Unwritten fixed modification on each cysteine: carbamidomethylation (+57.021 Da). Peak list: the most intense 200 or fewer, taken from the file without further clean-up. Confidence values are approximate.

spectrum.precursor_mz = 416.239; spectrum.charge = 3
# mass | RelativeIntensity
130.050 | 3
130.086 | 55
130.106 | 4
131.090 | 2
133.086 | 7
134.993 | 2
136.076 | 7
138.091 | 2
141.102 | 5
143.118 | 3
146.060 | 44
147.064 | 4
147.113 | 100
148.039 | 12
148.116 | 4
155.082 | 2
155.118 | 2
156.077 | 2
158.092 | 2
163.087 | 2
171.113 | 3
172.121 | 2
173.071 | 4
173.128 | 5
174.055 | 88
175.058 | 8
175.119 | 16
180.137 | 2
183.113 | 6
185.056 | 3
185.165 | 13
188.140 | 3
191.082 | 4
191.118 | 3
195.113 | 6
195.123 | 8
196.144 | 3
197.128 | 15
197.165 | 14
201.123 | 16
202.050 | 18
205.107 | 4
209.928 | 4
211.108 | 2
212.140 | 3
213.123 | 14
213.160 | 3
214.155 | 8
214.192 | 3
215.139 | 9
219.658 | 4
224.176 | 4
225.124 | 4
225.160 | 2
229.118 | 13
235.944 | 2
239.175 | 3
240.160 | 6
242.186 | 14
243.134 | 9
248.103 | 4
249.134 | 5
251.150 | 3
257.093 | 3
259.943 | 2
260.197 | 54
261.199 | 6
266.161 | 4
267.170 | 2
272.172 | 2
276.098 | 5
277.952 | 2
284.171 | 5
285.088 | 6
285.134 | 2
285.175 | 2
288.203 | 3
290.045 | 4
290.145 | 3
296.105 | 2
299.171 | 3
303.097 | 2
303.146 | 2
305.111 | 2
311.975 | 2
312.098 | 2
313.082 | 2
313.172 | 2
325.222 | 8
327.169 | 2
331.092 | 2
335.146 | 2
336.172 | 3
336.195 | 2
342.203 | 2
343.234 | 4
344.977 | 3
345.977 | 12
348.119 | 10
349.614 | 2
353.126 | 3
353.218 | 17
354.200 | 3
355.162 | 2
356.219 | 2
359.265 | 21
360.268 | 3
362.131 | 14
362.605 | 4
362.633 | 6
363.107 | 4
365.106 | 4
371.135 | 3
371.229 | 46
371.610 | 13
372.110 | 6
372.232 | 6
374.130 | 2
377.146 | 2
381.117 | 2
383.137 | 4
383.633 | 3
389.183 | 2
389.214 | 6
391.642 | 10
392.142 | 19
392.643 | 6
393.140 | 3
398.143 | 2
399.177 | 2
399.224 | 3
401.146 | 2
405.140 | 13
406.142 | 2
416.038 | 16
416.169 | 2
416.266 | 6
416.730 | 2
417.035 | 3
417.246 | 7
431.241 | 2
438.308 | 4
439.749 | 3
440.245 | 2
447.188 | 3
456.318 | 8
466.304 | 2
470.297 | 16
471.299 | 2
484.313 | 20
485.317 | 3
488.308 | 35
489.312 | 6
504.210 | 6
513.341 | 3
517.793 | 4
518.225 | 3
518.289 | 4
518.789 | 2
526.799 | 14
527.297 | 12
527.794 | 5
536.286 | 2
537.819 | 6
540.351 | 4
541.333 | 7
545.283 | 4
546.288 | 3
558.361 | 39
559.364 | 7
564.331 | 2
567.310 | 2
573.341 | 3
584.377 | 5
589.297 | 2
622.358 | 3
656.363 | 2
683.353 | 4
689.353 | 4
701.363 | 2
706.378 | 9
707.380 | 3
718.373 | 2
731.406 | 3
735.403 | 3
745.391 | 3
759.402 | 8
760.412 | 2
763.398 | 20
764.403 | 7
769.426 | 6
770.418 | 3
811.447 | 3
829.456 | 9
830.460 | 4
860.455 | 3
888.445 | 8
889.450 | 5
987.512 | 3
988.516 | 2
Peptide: KIELGW(+31.99)EVIK
Reliability: 90%
Other contenders: none in contention
PTMs: dioxidation on W6 | Calculated monoisotopic mass: 1245.6969 Da | Backbone bonds with an ion: 8 of 9 | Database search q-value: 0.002 | Protein match: Serine-protein kinase ATM (ATM, Q13315)
Annotation:
130.086 y1-NH3
131.090 y1-NH3 isotope
147.113 y1
148.116 y1 isotope
180.137 y3^2
214.192 a2
224.176 b2-H2O
225.160 b2-NH3
242.186 b2
260.197 y2
261.199 y2 isotope
342.203 int. EVI
343.234 a3
353.218 b3-H2O
354.200 b3-NH3
356.219 int. IEL
359.265 y3
360.268 y3 isotope
371.229 b3
372.232 b3 isotope
389.183 int. LGW(+31.99)
405.140 int. GW(+31.99)E
406.142 int. GW(+31.99)E isotope
447.188 int. W(+31.99)EV
456.318 a4
466.304 b4-H2O
470.297 y4-H2O
471.299 y4-H2O isotope
484.313 b4
485.317 b4 isotope
488.308 y4
489.312 y4 isotope
504.210 int. GW(+31.99)EV
513.341 a5
518.225 int. ELGW(+31.99)
541.333 b5
689.353 y5-NH3
706.378 y5
707.380 y5 isotope
731.406 a6
745.391 y6-H2O
759.402 b6
760.412 b6 isotope
763.398 y6
764.403 y6 isotope
860.455 a7
888.445 b7
889.450 b7 isotope
987.512 b8
988.516 b8 isotope

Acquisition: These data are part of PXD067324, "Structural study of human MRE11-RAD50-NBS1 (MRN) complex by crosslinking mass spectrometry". The biological source of the sample is Homo sapiens. Sample details: material: purified recombinant MRN complex with ATM and DNA; strain: Expi293F (expression host); treatment: BS3 crosslinking with 80 bp dsDNA, ATP and ATM; extract: in-gel trypsin digest. Peptides were generated by digestion with trypsin. The instrument in this experiment was Orbitrap Exploris 480. The software merged each recognised isotope cluster into one peak at charge 1.